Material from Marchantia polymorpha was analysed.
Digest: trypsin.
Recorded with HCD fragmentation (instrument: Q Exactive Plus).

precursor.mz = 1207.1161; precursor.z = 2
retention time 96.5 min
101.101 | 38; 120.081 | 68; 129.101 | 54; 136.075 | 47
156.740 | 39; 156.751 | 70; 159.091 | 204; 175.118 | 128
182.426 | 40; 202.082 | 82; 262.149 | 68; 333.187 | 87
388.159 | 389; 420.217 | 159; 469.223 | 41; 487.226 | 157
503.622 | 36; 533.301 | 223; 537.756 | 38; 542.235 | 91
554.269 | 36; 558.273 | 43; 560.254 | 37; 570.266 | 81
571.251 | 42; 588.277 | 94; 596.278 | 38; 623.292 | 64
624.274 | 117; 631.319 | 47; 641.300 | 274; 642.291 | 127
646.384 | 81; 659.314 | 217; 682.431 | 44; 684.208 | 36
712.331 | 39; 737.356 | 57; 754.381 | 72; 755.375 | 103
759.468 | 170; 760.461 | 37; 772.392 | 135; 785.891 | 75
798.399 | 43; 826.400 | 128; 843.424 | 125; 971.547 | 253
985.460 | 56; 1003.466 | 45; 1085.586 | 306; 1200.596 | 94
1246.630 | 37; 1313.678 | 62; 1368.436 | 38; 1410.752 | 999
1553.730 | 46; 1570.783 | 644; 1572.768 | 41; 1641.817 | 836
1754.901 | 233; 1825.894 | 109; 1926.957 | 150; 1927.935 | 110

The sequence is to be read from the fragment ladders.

The precursor, m/z 1207.1161 with charge state 2+, has neutral mass 2412.218 Da.

For the y series, read from the C-terminus and start from water plus a proton (19.018):
y1 175.118: +156.100 = R
y2 262.149: +87.031 = S
y3 333.187: +71.038 = A
y4 420.217: +87.030 = S
y5 533.301: +113.084 = L/I
y6 646.384: +113.083 = L/I
y7 759.468: +113.084 = L/I
y9 971.547: +212.079 = possibly D + P (order not shown)
y10 1085.586: +114.039 = N
y? 1410.752: +325.166 = an unassigned stretch
y? 1570.783: +160.031 = C(+57.02)
y? 1641.817: +71.034 = A
y? 1754.901: +113.084 = L/I
Subtracting the last y ion from MH+: 658.32 = an unassigned stretch

The b series goes from the N-terminus, and its starting value is a proton (1.007):
b2 202.082: +201.075 = possibly N + S (order not shown)
b3 388.159: +186.077 = W
b4 487.226: +99.067 = V
b5 588.277: +101.051 = T
b6 659.314: +71.037 = A
b7 772.392: +113.078 = L/I
b8 843.424: +71.032 = A
b9 1003.466: +160.042 = C(+57.02)

From these steps alone: [201.075 Da]WVTALAC(+57.02)[325.166 Da]N[212.079 Da]LLLSASR. Leu and Ile weigh the same, so both are written L.

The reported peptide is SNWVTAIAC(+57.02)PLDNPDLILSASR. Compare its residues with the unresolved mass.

201.075: SN, 201.075 by calculation
325.166: PLD, 325.164 by calculation
212.079: PD, 212.080 by calculation
Whole peptide: calculated 2412.211 Da, measured 2412.218.

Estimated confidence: secure, 99%
What each peak is:
y1+ +R: 175.118
y2+ +S: 262.149
y3+ +A: 333.187
y4+ +S: 420.217
y5+ +L: 533.301
y6+ +I: 646.384
y7+ +L: 759.468
y9+ +PD: 971.547
y10+ +N: 1085.586
y13+ +PLD: 1410.752
y14+ +C(+57.02): 1570.783
y14++: 785.891
y15+ +A: 1641.817
y16+ +I: 1754.901
b2+ +SN: 202.082
b3+ +W: 388.159
b4+ +V: 487.226
b5+ +T: 588.277
b6+ +A: 659.314
b7+ +I: 772.392
b8+ +A: 843.424
b9+ +C(+57.02): 1003.466
b4-H2O+: 469.223
b5-H2O+: 570.266
b5-NH3+: 571.251
b6-H2O+: 641.300
b6-NH3+: 642.291
b7-H2O+: 754.381
b7-NH3+: 755.375
b8-NH3+: 826.400
b9-H2O+: 985.460
a6+: 631.319
immonium W: 159.091